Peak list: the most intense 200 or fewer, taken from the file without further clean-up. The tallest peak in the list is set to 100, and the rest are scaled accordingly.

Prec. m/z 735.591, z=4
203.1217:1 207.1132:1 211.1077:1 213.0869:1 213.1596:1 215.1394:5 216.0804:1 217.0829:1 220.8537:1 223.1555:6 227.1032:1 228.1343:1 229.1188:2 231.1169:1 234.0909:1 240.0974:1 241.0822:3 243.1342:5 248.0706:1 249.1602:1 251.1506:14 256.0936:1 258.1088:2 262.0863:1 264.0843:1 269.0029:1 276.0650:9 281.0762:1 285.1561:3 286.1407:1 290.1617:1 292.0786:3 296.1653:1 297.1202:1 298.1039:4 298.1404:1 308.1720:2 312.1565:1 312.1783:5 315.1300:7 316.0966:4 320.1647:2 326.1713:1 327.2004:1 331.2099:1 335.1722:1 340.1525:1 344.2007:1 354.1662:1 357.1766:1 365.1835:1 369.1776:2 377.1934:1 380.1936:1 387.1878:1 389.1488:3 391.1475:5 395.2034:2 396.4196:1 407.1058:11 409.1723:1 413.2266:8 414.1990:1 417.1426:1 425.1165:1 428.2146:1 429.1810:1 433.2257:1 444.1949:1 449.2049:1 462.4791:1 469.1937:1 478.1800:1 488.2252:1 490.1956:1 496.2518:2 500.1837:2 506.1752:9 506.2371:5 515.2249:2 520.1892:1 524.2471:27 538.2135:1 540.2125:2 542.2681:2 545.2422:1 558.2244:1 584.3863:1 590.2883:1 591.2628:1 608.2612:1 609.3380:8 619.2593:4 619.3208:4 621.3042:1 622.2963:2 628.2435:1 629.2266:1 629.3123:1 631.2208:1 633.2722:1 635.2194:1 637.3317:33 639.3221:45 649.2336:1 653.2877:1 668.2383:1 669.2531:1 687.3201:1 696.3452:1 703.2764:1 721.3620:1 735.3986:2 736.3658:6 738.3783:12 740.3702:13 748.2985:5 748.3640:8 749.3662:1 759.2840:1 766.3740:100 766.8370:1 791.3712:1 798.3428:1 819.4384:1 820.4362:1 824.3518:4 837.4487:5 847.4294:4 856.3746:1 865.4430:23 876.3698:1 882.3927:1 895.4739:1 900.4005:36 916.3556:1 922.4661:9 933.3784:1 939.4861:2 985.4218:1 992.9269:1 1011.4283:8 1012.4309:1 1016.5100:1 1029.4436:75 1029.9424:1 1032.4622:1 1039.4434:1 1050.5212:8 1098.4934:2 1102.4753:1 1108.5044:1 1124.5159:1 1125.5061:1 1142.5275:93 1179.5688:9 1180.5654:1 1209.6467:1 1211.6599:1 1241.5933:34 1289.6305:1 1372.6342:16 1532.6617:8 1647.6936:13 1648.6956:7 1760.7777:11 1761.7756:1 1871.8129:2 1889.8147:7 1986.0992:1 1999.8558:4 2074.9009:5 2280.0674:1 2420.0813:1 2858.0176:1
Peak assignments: 312.1783: y2 +HR, 413.2266: y3 +T, 542.2681: y4 +E, 639.3221: y5 +P, 320.1647: y5²⁺, 740.3702: y6 +T, 900.4005: y7 +C(cam), 1029.4436: y8 +E, 515.2249: y8²⁺, 1142.5275: y9 +I, 1241.5933: y10 +V, 621.3042: y10²⁺, 1372.6342: y11 +M, 1532.6617: y12 +C(cam), 766.8370: y12²⁺, 1647.6936: y13 +D, 824.3518: y13²⁺, 1760.7777: y14 +I, 1889.8147: y15 +E, 2074.9009: y17 +GQ, 251.1506: b2 +HL, 308.1720: b3 +G, 395.2034: b4 +S, 524.2471: b5 +E, 637.3317: b6 +L, 766.3740: b7 +E, 865.4430: b8 +V, 433.2257: b8²⁺, 922.4661: b9 +G, 1050.5212: b10 +Q, 1179.5688: b11 +E, 590.2883: b11²⁺, 622.2963: y5-NH3, 882.3927: y7-H2O, 1011.4283: y8-H2O, 1124.5159: y9-H2O, 1125.5061: y9-NH3, 1871.8129: y15-H2O, 1999.8558: y16-H2O, 290.1617: b3-H2O, 377.1934: b4-H2O, 506.2371: b5-H2O, 619.3208: b6-H2O, 748.3640: b7-H2O, 847.4294: b8-H2O, 223.1555: a2, 496.2518: a5, 609.3380: a6, 738.3783: a7, 837.4487: a8, 203.1217: internal MV-CO, 211.1077: internal EV-H2O, 213.1596: internal VI, 215.1394: internal EL-CO, 217.0829: internal SE, 227.1032: internal PE, 229.1188: internal EV, 231.1169: internal MV, 234.0909: internal C(cam)T-CO, 240.0974: internal QE-H2O, 243.1342: internal EL, 248.0706: internal DC(cam)-CO, 258.1088: internal QE, 262.0863: internal C(cam)T, 264.0843: internal C(cam)M-CO, 276.0650: internal DC(cam), 285.1561: internal VGQ, 286.1407: internal EVG, 292.0786: internal C(cam)M, 297.1202: internal GQE-H2O, 315.1300: internal GQE, 344.2007: internal MVI, 387.1878: internal LGSE, 389.1488: internal IDC(cam), 391.1475: internal C(cam)MV, 407.1058: internal DC(cam)M, 414.1990: internal EVGQ, 428.2146: internal GQEI, 506.1752: internal DC(cam)MV, 520.1892: internal IDC(cam)M, 749.3662: b7-H2O+i, 1012.4309: y8-H2O+i, 1180.5654: b11+i, 1648.6956: y13+i, 1761.7756: y14+i
Assignment: HLGSELEVGQEIDC(cam)MVIEC(cam)TPETHR
Certainty: 0.99
Mods: carbamidomethylation on C14 and carbamidomethylation on C19
Monoisotopic mass: 2938.3259 Da
Intensity explained: 88%
Bonds covered: 22 of 24
From protein: Cytidylate kinase (rpsA, A0A0B7GP67)
Protein positions: 646-670
Precursor neutral mass: 2938.335 Da
Order taken from the database: H1-L2, H24-R25

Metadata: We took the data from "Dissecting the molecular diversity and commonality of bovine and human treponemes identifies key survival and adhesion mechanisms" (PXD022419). Conditions of this sample: organism: Treponema phagedenis; material: cell pellet. Peptides were generated by digestion with trypsin. Mass spectrometer used: Q Exactive.